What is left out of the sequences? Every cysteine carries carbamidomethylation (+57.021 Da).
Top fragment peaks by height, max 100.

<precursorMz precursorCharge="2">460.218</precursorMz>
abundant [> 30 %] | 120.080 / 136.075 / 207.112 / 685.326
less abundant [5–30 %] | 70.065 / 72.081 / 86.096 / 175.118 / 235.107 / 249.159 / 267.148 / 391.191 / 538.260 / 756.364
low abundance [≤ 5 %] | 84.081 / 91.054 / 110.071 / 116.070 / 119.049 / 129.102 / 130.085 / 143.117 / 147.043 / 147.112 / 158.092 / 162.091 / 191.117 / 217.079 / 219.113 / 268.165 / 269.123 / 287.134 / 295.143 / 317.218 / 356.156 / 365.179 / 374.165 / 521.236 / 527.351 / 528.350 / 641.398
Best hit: YAFFSER
Conf.: very strong
Chemical formula: C44H58N10O12
Share of listed intensity explained: 75%
Cleavages seen: 5 of 6
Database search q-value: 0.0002
Protein: Peroxisomal bifunctional enzyme (MEDL_8554, A0A8S3QAR5)
Residues: 268-274
Species: Mytilus edulis
Neutral mass: 918.421 Da
Residues the ladder does not order: S5-E6
Peak identities: 120.08 -> F immonium | 136.08 -> Y immonium | 158.09 -> y1-NH3 | 175.12 -> y1 | 191.12 -> AF-CO internal | 207.11 -> a2 | 217.08 -> SE internal | 219.11 -> AF internal | 235.11 -> b2 | 267.15 -> FF-CO internal | 287.13 -> y2-NH3 | 295.14 -> FF internal | 374.17 -> y3-NH3 | 391.19 -> y3 | 521.24 -> y4-NH3 | 538.26 -> y4 | 685.33 -> y5 | 756.36 -> y6

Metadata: Organism: Mytilus edulis. Sample conditions: material: digestive gland mitochondria; extract: phosphoprotein enrichment; treatment: normoxic control. The proteins were cleaved with trypsin. The experiment used Q Exactive as its mass spectrometer.